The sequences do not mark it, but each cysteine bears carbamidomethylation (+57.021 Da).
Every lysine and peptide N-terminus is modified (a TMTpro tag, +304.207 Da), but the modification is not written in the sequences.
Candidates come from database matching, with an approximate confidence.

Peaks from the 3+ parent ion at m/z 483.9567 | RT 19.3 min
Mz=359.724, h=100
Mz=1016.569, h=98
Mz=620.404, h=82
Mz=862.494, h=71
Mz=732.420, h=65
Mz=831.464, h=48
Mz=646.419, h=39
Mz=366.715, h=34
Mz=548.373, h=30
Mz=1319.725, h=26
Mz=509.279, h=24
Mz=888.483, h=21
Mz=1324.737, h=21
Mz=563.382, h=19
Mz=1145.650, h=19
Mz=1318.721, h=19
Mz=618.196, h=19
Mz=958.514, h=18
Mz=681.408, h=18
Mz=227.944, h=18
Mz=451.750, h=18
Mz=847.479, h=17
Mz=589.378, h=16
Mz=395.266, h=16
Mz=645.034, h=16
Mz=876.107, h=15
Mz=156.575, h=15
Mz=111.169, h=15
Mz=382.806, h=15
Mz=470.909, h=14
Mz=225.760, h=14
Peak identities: 548.37 y2 | 589.38 z3 | 646.42 c4 | 862.49 c6 | 1016.57 c8 | 958.51 y7-NH3
Proposed sequence: GLPGDTGPK
P(correct): 95%
Molecular formula: C52[13C]14H110N12[15N]4O19
Theoretical neutral mass: 1448.8484 Da
Intensity explained: 28%
Backbone bonds with an ion: 4 of 8
Organism: Homo sapiens
Residues whose order the peaks leave open: G1-G4, D5-T6

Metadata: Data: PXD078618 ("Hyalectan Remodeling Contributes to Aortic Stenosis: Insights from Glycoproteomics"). Species: Homo sapiens. Experimental condition: material: aortic valve leaflet; extract: guanidine HCl extract, glycopeptide enriched (HILIC-Z); multiplexed groups: control valve, noncalcified and calcified regions of diseased valve, pooled reference. Digestion: trypsin. Spectra were recorded on Orbitrap Ascend using EThcD fragmentation.